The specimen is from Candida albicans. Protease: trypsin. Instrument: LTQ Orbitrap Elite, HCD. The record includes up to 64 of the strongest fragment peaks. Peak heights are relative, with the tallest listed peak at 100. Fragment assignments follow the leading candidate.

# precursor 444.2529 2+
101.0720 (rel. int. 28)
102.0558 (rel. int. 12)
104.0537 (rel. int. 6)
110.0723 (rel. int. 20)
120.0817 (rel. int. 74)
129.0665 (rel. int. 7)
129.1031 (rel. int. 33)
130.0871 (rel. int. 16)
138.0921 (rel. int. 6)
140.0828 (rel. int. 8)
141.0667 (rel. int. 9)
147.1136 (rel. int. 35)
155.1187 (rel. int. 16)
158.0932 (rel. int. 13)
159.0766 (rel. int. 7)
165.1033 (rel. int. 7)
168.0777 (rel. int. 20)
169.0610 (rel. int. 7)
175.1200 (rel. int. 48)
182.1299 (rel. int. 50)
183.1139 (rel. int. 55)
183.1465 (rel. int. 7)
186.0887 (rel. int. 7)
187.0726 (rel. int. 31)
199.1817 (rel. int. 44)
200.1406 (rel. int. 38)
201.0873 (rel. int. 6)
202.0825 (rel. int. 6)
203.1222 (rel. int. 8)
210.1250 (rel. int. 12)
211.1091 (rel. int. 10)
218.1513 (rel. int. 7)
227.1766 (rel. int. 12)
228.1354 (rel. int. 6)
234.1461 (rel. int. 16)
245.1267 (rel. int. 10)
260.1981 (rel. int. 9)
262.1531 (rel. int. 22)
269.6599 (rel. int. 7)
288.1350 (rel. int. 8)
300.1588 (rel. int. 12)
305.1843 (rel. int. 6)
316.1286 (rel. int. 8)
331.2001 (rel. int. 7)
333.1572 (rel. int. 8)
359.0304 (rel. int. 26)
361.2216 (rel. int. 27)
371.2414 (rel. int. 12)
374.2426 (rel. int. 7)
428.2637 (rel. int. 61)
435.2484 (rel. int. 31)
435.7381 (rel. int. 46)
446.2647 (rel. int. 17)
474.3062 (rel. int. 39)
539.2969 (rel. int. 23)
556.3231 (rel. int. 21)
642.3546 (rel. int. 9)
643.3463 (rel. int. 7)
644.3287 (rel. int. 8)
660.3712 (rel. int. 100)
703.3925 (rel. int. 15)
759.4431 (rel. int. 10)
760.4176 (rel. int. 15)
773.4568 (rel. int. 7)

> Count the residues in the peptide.
Residue count: 8.

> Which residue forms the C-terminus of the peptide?
Arginine, written R.

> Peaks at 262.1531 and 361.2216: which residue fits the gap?
Delta = 99.0685; match: valine (V) (residue mass 99.0684).

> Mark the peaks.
{"101.0720": "a1", "102.0558": "Imm-E", "158.0932": "y1-NH3", "175.1200": "y1", "200.1406": "a2", "210.1250": "b2-H2O", "211.1091": "b2-NH3", "228.1354": "b2", "245.1267": "y2-NH3", "262.1531": "y2", "300.1588": "GEL internal", "361.2216": "y3", "435.2484": "prec-H2O(2+)", "435.7381": "prec-NH3(2+)", "474.3062": "y4", "642.3546": "y6-H2O", "643.3463": "y6-NH3", "660.3712": "y6", "759.4431": "y7"}

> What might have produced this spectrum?
QVGELVSR
Confidence: 99%
Looks chimeric with: QGFQGPVR [z=2] - b2 186.0887, b3 333.1572, y3 371.2414, y4 428.2637, y5 556.3231, y6 703.3925, y7 760.4176